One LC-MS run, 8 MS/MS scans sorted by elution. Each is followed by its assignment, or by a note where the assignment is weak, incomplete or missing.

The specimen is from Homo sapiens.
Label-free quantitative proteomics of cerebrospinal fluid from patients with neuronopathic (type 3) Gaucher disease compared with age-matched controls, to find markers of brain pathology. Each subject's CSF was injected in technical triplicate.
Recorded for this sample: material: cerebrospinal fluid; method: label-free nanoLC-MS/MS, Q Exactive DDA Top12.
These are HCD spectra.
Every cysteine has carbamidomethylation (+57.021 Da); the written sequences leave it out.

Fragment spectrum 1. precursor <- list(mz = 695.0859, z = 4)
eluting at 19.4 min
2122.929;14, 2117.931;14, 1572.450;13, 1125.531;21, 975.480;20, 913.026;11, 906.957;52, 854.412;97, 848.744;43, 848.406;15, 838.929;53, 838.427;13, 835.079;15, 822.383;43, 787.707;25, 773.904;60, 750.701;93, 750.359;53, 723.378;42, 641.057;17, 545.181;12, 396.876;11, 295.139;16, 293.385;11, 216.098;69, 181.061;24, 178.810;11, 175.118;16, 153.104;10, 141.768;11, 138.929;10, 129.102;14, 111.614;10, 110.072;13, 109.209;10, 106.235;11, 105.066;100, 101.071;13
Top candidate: SQPSQPSDHHETPPAAPDRNPQNIR as its M+1 isotope [90%]
Theoretical neutral mass: 2775.3073 Da; Protein match: Neural cell adhesion molecule L1-like protein (CHL1, O00533)
Labelled peaks:
ion	m/z
imm Q	101.07
imm H	110.07
y1	175.12
b2	216.10
b3-H2O	295.14
y23++++	641.06
y13++	723.38
y20+++	750.36
y14++	773.90
y15++	838.43
y15++ isotope	838.93
y23+++	854.41
y16++	906.96
y17++	975.48

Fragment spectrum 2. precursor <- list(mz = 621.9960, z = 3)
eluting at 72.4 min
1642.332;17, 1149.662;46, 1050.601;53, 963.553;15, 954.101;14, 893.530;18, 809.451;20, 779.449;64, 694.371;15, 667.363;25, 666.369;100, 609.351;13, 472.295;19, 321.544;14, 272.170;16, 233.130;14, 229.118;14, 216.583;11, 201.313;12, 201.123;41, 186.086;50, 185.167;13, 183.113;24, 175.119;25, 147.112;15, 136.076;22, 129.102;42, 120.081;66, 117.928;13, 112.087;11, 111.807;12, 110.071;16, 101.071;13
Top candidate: IDDGQGQVSAILGHSLPR as its M+1 isotope [90%]
Theoretical neutral mass: 1861.9646 Da; Protein match: Repulsive guidance molecule B (RGMB, Q6NW40)
Labelled peaks:
ion	m/z
imm Q	101.07
imm H	110.07
imm R-NH3	112.09
y1	175.12
internal-GQ	186.09
a2	201.12
b2	229.12
y2	272.17
y4	472.30
y5	609.35
y6	666.37
y7	779.45
y10	1050.60
y11	1149.66

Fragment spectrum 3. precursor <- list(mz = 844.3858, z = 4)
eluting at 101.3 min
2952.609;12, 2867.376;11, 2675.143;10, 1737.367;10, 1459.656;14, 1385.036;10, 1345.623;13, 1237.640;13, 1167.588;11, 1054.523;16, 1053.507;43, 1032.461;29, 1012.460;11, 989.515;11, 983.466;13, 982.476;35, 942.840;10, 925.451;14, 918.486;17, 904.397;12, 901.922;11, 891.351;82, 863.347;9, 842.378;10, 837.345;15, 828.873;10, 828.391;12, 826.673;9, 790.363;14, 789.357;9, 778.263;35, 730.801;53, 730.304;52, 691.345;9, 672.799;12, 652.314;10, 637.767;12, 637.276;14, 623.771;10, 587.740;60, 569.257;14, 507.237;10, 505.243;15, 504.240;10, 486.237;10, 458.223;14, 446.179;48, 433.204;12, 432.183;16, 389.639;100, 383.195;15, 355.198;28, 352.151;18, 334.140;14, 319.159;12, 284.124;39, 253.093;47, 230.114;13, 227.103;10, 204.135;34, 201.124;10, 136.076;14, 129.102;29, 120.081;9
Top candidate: DHNCHNLPEGVADLTQIDVN[Deamidated]VQDHFWDGK [70%]; or DHNCHNLPEGVADLTQ[Deamidated]IDVNVQDHFWDGK [20%]
Same sequence; the site is what is uncertain.
Protein match: Scrapie-responsive protein 1 (SCRG1, O75711)
Labelled peaks (best match):
ion	m/z
imm F	120.08
y1-H2O	129.10
y2	204.14
internal-PE	227.10
internal-TQ	230.11
b2	253.09
internal-PEG	284.12
y3	319.16
internal-PEGV	383.20
b6++	389.64
b7++	446.18
internal-DLTQ	458.22
y4	505.24
internal-PEGVAD	569.26
b10++	587.74
y10++	623.77
b11++	637.28
y5	652.31
b12++	672.80
b13++	730.30
b13++ isotope	730.80
b6	778.26
y6	789.36
b15-NH3++	828.87
y14-H2O++	842.38
b7	891.35
y15++	901.92
y7	904.40
y8	1032.46
y11	1345.62

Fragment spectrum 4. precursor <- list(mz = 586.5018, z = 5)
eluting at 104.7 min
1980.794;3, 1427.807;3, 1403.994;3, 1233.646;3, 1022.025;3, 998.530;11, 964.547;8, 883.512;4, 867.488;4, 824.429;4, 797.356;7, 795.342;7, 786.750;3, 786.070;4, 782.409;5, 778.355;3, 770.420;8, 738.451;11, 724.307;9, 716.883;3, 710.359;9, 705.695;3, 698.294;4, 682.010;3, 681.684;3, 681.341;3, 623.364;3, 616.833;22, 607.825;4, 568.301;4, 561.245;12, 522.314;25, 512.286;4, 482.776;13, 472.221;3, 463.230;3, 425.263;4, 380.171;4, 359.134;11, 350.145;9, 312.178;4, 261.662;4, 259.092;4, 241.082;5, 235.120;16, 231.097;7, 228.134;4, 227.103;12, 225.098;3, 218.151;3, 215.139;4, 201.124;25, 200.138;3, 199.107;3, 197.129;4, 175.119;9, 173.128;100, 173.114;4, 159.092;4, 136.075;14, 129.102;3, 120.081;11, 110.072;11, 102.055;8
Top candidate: SLEELNLSHNNLMSLPHDLFTPLHR as its M+1 isotope [65%]; or SLEELNLSHN[Deamidated]NLMSLPHDLFTPLHR [10%]; or SLEELNLSHNN[Deamidated]LMSLPHDLFTPLHR [10%]
Protein match: Leucine-rich repeat-containing protein 4B (LRRC4B, Q9NT99)
Labelled peaks (best match):
ion	m/z
imm E	102.06
imm H	110.07
imm F	120.08
a2	173.13
y1	175.12
internal-TP	199.11
internal-LN-CO	200.14
b2	201.12
internal-SH	225.10
internal-LN	228.13
internal-EE-CO	231.10
internal-PH	235.12
internal-EE-H2O	241.08
internal-EE	259.09
y4++	261.66
y2	312.18
internal-PHD	350.15
y3	425.26
internal-LPHD	463.23
y4	522.31
y9++	568.30
y10-H2O++	607.83
y10++	616.83
y5	623.36
y17+++	681.34
y18+++	710.36
y12++	716.88
y6	770.42
y13++	782.41
y20+++	786.07
y7	883.51
y8	998.53

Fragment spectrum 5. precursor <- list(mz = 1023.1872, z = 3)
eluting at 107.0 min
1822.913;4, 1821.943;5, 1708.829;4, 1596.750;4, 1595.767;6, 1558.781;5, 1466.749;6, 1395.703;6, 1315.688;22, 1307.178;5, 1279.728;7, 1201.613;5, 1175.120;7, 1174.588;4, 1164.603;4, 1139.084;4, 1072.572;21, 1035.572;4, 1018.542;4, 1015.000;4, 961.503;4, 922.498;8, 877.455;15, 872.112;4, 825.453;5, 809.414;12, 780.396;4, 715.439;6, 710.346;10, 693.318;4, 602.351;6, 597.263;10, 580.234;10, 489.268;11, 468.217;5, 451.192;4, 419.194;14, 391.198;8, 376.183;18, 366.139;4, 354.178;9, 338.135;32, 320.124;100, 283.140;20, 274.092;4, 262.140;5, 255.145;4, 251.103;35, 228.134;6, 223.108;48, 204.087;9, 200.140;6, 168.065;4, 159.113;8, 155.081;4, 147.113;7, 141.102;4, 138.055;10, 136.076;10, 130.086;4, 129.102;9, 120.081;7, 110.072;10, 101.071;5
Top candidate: SYSVPGQANEIVLLEAGHEPMELLINDK as its M+1 isotope [90%]
Theoretical neutral mass: 3065.5380 Da; Protein match: Neuronal pentraxin receptor (NPTXR, O95502)
Labelled peaks:
ion	m/z
imm Q	101.07
imm H	110.07
y1-H2O	129.10
y1-NH3	130.09
imm Y	136.08
y1	147.11
internal-PG	155.08
internal-IN-CO	200.14
a2	223.11
internal-IN	228.13
b2	251.10
y2	262.14
internal-PGQ	283.14
b3-H2O	320.12
b3	338.14
internal-PGQA	354.18
y3	376.18
b4-H2O	419.19
internal-PGQAN	468.22
y4	489.27
internal-PGQANE	597.26
y5	602.35
y6	715.44
y9	1072.57
y20++	1139.08
y10	1201.61
y24++	1315.69
y12	1395.70
y14	1595.77
y16	1821.94

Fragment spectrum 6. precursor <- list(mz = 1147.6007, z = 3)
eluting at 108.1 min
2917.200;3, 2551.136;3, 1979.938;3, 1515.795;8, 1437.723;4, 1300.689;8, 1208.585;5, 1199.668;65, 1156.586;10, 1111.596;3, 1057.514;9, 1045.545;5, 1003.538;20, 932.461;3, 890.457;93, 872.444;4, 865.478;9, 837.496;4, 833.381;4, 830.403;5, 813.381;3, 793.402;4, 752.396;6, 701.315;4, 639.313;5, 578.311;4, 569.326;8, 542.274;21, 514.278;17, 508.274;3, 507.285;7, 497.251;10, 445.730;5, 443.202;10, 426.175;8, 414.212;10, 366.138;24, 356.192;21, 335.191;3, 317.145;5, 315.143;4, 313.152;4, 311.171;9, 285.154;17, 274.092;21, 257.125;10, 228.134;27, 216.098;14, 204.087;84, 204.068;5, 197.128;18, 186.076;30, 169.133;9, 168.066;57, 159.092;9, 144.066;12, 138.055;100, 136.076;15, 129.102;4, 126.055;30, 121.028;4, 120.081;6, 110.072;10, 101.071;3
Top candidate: VQGAWPLIDNNYLNVQVTNTPVLPGSAATATSK as its M+1 isotope [90%]
Theoretical neutral mass: 3438.7783 Da; Protein match: Repulsive guidance molecule A (RGMA, Q96B86)
Labelled peaks:
ion	m/z
imm Q	101.07
y1-H2O	129.10
imm Y	136.08
y3-H2O++	159.09
internal-GSA	216.10
b2	228.13
internal-QGA	257.13
b3	285.15
internal-NTP	313.15
internal-GAW	315.14
internal-TNT	317.15
y3	335.19
b4	356.19
internal-QGAW	443.20
y10++	445.73
y5	507.29
a5	514.28
b5	542.27
y6	578.31
b6	639.31
b7	752.40
y9	793.40
a8	837.50
b8	865.48
y10-H2O	872.44
y10	890.46
y11	1003.54
y13	1199.67
b11	1208.59
y14	1300.69
y16	1515.80

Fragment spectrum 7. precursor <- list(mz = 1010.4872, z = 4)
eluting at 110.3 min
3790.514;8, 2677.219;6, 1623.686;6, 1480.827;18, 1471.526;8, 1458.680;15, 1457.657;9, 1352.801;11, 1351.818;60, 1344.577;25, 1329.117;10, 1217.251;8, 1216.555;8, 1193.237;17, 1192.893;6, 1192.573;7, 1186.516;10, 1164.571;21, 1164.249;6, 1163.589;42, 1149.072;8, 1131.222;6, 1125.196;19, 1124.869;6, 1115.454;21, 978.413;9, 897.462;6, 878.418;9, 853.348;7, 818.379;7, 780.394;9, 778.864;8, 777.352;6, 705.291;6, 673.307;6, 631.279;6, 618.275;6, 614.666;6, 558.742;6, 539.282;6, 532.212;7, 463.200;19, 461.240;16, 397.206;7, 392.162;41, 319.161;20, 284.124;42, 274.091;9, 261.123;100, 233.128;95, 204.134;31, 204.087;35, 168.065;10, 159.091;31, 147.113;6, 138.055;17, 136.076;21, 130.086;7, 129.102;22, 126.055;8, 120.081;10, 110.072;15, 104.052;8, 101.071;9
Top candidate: PYMASVQLNGAHLCGGVLVAEQWVLSAAHCLEDAADGK as its M+1 isotope [50%]; or PYMASVQLNGAHLCGGVLVAEQ[Deamidated]WVLSAAHCLEDAADGK [35%]
Protein match: Complement factor D (CFD, P00746)
Labelled peaks (best match):
ion	m/z
imm Q	101.07
imm M	104.05
imm H	110.07
y1-H2O	129.10
y1-NH3	130.09
imm Y	136.08
y1	147.11
imm W	159.09
y2	204.13
a2	233.13
b2	261.12
y3	319.16
b3	392.16
y5	461.24
b4	463.20
b5-H2O	532.21
b6-H2O	631.28
y7	705.29
b7	777.35
y15++	778.86
y8	818.38
b17++	878.42
y9	978.41
y33+++	1163.59
y11	1186.52
y34+++	1192.57
b33+++	1193.24
y13	1344.58
y14	1457.66

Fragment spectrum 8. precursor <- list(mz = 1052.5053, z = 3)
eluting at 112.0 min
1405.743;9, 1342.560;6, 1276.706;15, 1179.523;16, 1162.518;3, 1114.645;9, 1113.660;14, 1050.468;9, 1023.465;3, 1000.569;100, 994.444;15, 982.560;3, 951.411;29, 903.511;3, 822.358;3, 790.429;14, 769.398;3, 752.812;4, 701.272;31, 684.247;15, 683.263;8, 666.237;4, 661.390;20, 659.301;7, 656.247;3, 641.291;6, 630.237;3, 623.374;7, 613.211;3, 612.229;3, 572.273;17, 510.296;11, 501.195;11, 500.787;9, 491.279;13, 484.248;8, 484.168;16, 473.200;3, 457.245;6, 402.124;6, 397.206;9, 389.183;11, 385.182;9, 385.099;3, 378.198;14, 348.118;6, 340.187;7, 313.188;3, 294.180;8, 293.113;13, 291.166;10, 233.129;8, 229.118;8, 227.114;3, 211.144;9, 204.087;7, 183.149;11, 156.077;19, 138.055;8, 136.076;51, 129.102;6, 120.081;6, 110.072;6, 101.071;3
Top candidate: N[Deamidated]GDNVEAPPVYDSYEVEYLPIEGLLSSGK [70%]; or NGDN[Deamidated]VEAPPVYDSYEVEYLPIEGLLSSGK [30%]
Same sequence; the site is what is uncertain.
Protein match: Seizure protein 6 homolog (SEZ6, Q53EL9)
Labelled peaks (best match):
ion	m/z
y1-H2O	129.10
imm Y	136.08
internal-LP-CO	183.15
internal-LP	211.14
internal-VE	229.12
y3	291.17
internal-YE	293.11
internal-PPV	294.18
internal-PIE	340.19
y4	378.20
b4-NH3	385.10
internal-VEAP	397.21
b4	402.12
internal-PPVY	457.25
a5	473.20
b5-NH3	484.17
y5	491.28
y10++	500.79
b5	501.20
internal-PPVYD	572.27
b6-H2O	612.23
b6-NH3	613.21
internal-PIEGLL	623.37
b6	630.24
internal-PPVYDS	659.30
y7	661.39
b7-H2O	683.26
b7-NH3	684.25
b7	701.27
y8	790.43
y9	903.51
y10-H2O	982.56
b10	994.44
y10	1000.57
y11	1113.66
y12	1276.71
b13-NH3	1342.56
y13	1405.74